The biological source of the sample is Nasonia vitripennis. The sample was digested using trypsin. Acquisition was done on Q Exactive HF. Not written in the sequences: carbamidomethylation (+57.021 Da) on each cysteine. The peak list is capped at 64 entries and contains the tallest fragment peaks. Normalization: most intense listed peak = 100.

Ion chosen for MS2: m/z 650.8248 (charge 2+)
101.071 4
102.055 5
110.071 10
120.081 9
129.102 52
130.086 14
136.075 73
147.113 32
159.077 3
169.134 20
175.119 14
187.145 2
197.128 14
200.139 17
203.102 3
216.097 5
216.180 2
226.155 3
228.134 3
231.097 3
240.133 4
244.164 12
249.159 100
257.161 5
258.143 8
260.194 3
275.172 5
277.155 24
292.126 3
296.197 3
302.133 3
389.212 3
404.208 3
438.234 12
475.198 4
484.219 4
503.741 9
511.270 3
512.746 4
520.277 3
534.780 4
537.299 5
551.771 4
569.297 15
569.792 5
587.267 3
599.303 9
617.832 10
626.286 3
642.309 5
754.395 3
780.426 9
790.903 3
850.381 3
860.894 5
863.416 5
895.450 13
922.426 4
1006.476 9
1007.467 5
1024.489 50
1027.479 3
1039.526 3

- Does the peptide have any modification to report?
  No.

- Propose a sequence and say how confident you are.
  YIEDKDVYQK (0.99)

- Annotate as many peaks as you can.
  101.071: immonium Q | 102.055: immonium E | 129.102: y1-H2O | 130.086: y1-NH3 | 136.075: immonium Y | 147.113: y1 | 249.159: a2 | 257.161: y2-H2O | 258.143: y2-NH3 | 275.172: y2 | 277.155: b2 | 292.126: int(YQ) | 438.234: y3 | 503.741: y8-H2O 2+ | 512.746: y8 2+ | 520.277: y4-NH3 | 537.299: y4 | 569.297: y9 2+ | 642.309: p-NH3 2+ | 780.426: y6 | 863.416: b7 | 895.450: y7 | 1006.476: y8-H2O | 1007.467: y8-NH3 | 1024.489: y8

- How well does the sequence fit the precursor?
  +0.3 ppm, based on a calculated m/z of 650.8246.